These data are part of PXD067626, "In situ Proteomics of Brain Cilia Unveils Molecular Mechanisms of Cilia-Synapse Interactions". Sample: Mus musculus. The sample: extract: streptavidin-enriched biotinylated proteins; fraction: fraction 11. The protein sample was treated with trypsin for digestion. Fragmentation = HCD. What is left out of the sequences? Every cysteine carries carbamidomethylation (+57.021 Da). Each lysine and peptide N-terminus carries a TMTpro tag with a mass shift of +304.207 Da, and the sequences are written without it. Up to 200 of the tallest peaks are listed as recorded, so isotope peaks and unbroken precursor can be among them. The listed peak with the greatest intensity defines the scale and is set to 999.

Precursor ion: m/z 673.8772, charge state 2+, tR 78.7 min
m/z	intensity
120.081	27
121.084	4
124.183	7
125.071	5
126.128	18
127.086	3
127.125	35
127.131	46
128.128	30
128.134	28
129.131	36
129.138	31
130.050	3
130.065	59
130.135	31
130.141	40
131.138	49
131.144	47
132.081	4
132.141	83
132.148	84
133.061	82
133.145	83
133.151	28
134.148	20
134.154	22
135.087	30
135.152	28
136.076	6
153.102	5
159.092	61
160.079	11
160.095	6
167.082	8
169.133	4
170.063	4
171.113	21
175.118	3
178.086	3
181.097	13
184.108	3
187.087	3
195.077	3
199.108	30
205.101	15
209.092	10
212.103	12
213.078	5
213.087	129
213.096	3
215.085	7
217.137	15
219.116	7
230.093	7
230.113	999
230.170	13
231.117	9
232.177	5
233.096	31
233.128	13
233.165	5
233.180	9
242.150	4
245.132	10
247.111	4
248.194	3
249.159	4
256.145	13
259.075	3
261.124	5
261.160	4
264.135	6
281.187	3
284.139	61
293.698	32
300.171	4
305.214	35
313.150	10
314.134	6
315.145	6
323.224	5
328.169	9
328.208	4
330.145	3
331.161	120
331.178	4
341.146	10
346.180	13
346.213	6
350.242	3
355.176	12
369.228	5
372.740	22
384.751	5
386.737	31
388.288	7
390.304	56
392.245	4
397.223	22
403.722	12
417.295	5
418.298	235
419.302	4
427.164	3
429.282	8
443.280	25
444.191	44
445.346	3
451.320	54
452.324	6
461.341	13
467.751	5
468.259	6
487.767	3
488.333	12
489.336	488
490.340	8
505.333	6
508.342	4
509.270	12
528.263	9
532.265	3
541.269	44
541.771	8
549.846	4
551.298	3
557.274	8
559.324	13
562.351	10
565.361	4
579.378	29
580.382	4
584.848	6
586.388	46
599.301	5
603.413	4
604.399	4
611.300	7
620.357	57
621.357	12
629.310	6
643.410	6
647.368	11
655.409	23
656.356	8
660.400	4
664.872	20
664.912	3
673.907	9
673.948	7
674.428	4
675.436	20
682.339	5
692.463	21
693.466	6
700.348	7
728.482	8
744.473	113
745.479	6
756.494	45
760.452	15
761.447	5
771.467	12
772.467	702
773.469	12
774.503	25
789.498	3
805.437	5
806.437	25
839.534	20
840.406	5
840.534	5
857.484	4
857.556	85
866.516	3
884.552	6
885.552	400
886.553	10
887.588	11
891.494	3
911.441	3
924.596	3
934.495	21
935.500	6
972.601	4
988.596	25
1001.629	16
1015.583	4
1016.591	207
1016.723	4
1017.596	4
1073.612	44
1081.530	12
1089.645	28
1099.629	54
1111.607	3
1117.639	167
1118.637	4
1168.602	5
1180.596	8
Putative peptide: IAPWIMTPN [0.99]
Chemical formula: C57[13C]7H100N12[15N]2O15S
Matched intensity: 79%
Bond coverage: 7 of 8
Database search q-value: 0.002
Protein's organism: Mus musculus
Specificity: one end was not made by the enzyme
Residues the ladder does not order: P8-N9
Peak identities: {"230.113": "y(2)", "331.161": "y(3)", "418.298": "b(1)", "489.336": "b(2)", "586.388": "b(3)", "772.467": "b(4)", "885.552": "b(5)", "1016.591": "b(6)", "1117.639": "b(7)", "212.103": "y(2)-H2O", "213.087": "y(2)-NH3", "313.150": "y(3)-H2O", "314.134": "y(3)-NH3", "444.191": "y(4)-H2O", "557.274": "y(5)-H2O", "840.406": "y(7)-H2O", "911.441": "y(8)-H2O", "1099.629": "b(7)-H2O", "390.304": "a(1)", "461.341": "a(2)", "744.473": "a(4)", "857.556": "a(5)", "988.596": "a(6)", "1089.645": "a(7)", "664.872": "p-H2O++", "171.113": "TP-CO internal", "181.097": "TP-H2O internal", "199.108": "TP internal", "205.101": "MT-CO internal", "215.085": "MT-H2O internal", "217.137": "IM-CO internal", "233.096": "MT internal", "245.132": "IM internal", "256.145": "PW-CO internal", "284.139": "PW internal", "300.171": "WI internal", "328.169": "IMT-H2O internal", "346.180": "IMT internal", "355.176": "APW internal", "397.223": "PWI internal", "468.259": "APWI internal", "528.263": "PWIM internal", "629.310": "PWIMT internal", "159.092": "immonium W", "305.214": "intact tag", "126.128": "reporter", "127.125": "reporter", "127.131": "reporter", "128.128": "reporter", "128.134": "reporter", "129.131": "reporter", "129.138": "reporter", "130.135": "reporter", "130.141": "reporter", "131.138": "reporter", "131.144": "reporter", "132.141": "reporter", "132.148": "reporter", "133.145": "reporter", "133.151": "reporter", "134.148": "reporter", "134.154": "reporter", "135.152": "reporter", "160.095": "immonium W iso1", "231.117": "y(2) iso1", "419.302": "b(1) iso1", "490.340": "b(2) iso1", "745.479": "a(4) iso1", "773.469": "b(4) iso1", "886.553": "b(5) iso1", "1017.596": "b(6) iso1", "1118.637": "b(7) iso1"}